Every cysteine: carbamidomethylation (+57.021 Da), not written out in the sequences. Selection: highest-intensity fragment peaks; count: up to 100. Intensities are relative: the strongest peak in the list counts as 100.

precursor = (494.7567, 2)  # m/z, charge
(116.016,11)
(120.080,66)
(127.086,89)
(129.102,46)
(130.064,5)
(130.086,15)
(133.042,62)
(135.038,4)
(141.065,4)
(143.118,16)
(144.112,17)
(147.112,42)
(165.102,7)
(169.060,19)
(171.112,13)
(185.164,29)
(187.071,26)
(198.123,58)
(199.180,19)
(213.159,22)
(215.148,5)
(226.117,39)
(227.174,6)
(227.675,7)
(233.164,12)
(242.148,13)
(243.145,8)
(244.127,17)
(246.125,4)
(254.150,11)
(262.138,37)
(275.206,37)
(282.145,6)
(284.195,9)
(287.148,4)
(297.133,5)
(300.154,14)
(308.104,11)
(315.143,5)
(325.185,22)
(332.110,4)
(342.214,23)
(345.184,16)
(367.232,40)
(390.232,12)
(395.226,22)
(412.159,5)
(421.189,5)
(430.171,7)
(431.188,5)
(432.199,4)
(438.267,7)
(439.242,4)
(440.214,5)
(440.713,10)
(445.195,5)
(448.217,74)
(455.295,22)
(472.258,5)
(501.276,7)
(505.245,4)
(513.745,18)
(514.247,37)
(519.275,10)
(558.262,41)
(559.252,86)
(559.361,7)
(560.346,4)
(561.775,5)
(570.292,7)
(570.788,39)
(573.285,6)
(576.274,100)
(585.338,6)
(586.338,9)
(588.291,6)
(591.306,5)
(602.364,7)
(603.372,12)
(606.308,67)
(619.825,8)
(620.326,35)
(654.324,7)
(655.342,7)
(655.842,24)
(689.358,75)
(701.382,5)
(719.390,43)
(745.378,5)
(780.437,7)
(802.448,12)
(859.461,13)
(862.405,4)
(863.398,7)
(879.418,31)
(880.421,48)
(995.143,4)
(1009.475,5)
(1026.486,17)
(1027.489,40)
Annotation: 576.274 [y4]; 559.252 [y4-NH3]; 689.358 [y5]; 448.217 [y3]; 129.102 [y1-H2O]; 147.112 [y1]; 558.262 [y4-H2O]; 262.138 [y2]; 187.071 [b2]; 395.226 [b4-H2O]; 169.060 [b2-H2O]; 244.127 [y2-H2O]; 345.184 [y5 2+]; 130.086 [y1-NH3]; 300.154 [b3]; 859.461 [y7]; 802.448 [y6]; 284.195 [internal GLI]; 430.171 [internal QWD]; 282.145 [b3-H2O]; 431.188 [y3-NH3]
Sequences that fit:
  EGLIQWDK	0.99
Theoretical neutral mass: 987.5025 Da | Share of listed intensity explained: 34% | Cleavages seen: 7 of 7 | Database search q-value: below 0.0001 | Species: Homo sapiens | Order not shown by the fragments: none

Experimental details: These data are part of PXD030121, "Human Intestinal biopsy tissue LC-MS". Biological source: Homo sapiens. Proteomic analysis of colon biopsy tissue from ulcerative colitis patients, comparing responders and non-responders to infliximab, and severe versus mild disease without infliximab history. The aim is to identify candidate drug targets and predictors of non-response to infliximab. Recorded for this sample: material: colon biopsy tissue; clinical group: severe ulcerative colitis; treatment: none (no infliximab history). Protease: trypsin. Note that the data were acquired on Orbitrap Exploris 480 with HCD fragmentation.